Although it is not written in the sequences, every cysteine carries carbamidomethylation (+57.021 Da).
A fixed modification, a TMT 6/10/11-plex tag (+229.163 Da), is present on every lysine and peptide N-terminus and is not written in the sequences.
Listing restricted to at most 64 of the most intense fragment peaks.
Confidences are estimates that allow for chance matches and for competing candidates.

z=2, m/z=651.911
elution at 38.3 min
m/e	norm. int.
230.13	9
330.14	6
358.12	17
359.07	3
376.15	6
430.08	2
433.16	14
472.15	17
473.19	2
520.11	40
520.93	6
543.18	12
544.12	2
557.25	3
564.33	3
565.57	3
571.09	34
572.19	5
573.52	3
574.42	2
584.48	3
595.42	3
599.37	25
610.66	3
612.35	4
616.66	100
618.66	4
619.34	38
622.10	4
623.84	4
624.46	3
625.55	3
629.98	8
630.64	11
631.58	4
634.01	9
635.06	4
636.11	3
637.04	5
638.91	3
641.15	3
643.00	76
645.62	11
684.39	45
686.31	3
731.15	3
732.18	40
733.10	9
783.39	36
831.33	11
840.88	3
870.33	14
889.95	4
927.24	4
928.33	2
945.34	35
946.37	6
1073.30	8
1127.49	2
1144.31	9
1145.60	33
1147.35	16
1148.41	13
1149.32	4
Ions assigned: y1 +K (376.15) | y2 +G (433.16) | y3 +S (520.11) | y4 +V (619.34) | y5 +L (732.18) | y6 +V (831.33) | y7 +N (945.34) | b1 +Q (358.12) | b2 +N (472.15) | b3 +V (571.09) | b4 +L (684.39) | b5 +V (783.39) | b6 +S (870.33) | a1 (330.14) | a3 (543.18) | precursor-H2O(2+) (643.00) | y3 iso1 (520.93) | b3 iso1 (572.19) | y5 iso1 (733.10) | y7 iso1 (946.37)
Best match: QNVLVSGK, high, 99%
Explained intensity: 57%
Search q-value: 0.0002
Protein: Junctophilin-3 (Jph3, Q9ET77)
Location: 340-347
Taxon: Mus musculus
Measured neutral mass: 1301.807 Da
Order not shown by the fragments: none

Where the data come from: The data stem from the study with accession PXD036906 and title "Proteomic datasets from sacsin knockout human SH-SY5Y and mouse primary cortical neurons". This one is from Mus musculus. The protease used was trypsin. Fragmented using CID. Fragment masses are of low resolution, good to about 0.5 m/z.